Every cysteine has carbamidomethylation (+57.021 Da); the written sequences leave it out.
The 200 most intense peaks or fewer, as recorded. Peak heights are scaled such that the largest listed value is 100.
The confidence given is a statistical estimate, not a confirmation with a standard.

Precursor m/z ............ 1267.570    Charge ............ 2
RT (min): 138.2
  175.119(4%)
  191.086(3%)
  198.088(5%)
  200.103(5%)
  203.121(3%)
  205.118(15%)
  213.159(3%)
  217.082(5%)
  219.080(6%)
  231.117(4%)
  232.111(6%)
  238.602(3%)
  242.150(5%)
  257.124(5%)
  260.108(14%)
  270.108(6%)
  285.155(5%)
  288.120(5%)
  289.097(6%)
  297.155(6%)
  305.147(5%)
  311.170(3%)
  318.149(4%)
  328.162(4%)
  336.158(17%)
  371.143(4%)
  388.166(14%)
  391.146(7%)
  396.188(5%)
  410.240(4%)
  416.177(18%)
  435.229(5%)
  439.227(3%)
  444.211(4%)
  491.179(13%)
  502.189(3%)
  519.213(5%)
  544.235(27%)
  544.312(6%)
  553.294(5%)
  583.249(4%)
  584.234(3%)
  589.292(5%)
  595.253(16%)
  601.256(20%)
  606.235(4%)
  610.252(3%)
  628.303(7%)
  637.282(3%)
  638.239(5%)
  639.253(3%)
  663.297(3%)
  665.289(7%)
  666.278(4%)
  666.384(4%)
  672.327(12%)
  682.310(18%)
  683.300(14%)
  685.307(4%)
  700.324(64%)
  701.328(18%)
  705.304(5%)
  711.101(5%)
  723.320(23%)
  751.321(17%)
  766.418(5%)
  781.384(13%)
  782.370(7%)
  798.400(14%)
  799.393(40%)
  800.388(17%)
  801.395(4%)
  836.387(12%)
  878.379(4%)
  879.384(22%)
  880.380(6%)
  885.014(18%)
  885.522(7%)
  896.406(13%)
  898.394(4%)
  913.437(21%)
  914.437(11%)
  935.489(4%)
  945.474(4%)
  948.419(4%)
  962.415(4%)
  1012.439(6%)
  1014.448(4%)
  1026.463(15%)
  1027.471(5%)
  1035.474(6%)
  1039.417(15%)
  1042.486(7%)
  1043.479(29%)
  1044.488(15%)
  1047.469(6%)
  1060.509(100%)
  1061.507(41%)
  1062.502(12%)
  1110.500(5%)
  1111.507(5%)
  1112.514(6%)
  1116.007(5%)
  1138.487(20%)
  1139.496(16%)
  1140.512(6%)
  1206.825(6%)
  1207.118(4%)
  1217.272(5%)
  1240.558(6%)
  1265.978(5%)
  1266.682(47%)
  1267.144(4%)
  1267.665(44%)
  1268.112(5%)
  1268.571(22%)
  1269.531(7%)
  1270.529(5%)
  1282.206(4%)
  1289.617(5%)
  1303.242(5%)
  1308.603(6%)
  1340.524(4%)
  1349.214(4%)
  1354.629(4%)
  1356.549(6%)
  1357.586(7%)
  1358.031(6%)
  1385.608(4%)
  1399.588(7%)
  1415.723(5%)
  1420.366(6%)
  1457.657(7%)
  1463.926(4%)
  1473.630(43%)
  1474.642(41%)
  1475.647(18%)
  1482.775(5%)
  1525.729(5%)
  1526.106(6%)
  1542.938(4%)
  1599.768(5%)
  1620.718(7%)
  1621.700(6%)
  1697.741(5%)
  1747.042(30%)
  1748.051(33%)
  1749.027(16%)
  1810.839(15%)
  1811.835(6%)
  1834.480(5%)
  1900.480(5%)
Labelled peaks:
ion	m/z
y2	205.118
y3	336.158
y4	435.229
y5	595.253
y6	723.320
y7	836.387
y12	1473.630
y13	1620.718
b2	217.082
b3	288.120
b4	416.177
b5	544.235
b6	601.256
b7	700.324
b8	799.393
b9	913.437
b10	1060.509
b15	1697.741
b16	1810.839
y3-H2O	318.149
y6-H2O	705.304
b3-H2O	270.108
b6-H2O	583.249
b6-NH3	584.234
b7-H2O	682.310
b7-NH3	683.300
b8-H2O	781.384
b8-NH3	782.370
b9-NH3	896.406
b10-H2O	1042.486
b10-NH3	1043.479
a7	672.327
internal-MS-CO	191.086
internal-AQ	200.103
internal-VM-CO	203.121
internal-MS	219.080
internal-VM	231.117
internal-CV-CO	232.111
internal-IQ	242.150
internal-QQ	257.124
internal-CV	260.108
internal-QGV	285.155
internal-QC	289.097
internal-AQQ	328.162
internal-QCV	388.166
internal-CVM	391.146
internal-PYDD	491.179
b7 M+1	701.328
b9 M+1	914.437
b10-NH3 M+1	1044.488
b10 M+1	1061.507
b10 M+2	1062.502
y12 M+1	1474.642
y12 M+2	1475.647
b16 M+1	1811.835
Peptide call: DTAQQGVVNFPYDDFIQCVMSV with an M+1 precursor (confidence 90%)
Mods: only the fixed ones; Elemental formula: C111H165N27O37S2; Calculated monoisotopic mass: 2532.1301 Da; Matched intensity: 54%; Backbone bonds with an ion: 15 of 21; Precursor neutral mass: 2533.125 Da (M+1 peak); Stretches of unproven order: D1-T2, P11-F15, S21-V22

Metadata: The biological material was derived from Homo sapiens. Note that fragmentation was by HCD.